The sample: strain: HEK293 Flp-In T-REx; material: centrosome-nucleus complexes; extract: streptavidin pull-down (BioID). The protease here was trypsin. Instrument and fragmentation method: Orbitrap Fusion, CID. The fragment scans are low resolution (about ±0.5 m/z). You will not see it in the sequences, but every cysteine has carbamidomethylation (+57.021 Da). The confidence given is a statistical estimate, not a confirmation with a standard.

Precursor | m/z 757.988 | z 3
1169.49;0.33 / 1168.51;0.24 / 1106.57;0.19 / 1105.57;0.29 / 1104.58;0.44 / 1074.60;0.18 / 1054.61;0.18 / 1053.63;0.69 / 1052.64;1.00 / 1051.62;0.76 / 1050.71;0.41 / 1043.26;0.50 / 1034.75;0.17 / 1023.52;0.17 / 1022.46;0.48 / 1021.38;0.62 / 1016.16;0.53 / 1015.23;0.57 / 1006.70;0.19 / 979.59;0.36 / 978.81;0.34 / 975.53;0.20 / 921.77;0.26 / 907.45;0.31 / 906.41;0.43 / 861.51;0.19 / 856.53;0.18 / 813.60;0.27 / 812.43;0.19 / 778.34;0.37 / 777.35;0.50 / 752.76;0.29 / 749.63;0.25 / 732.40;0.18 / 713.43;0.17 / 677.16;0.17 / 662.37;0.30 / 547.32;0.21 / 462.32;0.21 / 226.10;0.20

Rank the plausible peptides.
  ATAPVKDEYEFDEDDEQDR (prob. 0.99)

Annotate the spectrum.
y4 547.32
y5 662.37
y6 777.35
y7 906.41
y8 1021.38
y9 1168.51
y16 2+ 1015.23
y16 3+ 677.16
y17 2+ 1050.71
b8 812.43
b9 975.53
b10 1104.58
b3-H2O 226.10
y7 iso1 907.45
y8 iso1 1022.46
b10 iso1 1105.57

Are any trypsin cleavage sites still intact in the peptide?
The count is 1, after K6.

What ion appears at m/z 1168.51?
The ion y9 accounts for m/z 1168.51: the last 9 residues (FDEDDEQDR), charge 1+.

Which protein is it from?
Ankyrin repeat domain-containing protein 11 (ANKRD11, Q6UB99), residues 339 to 357.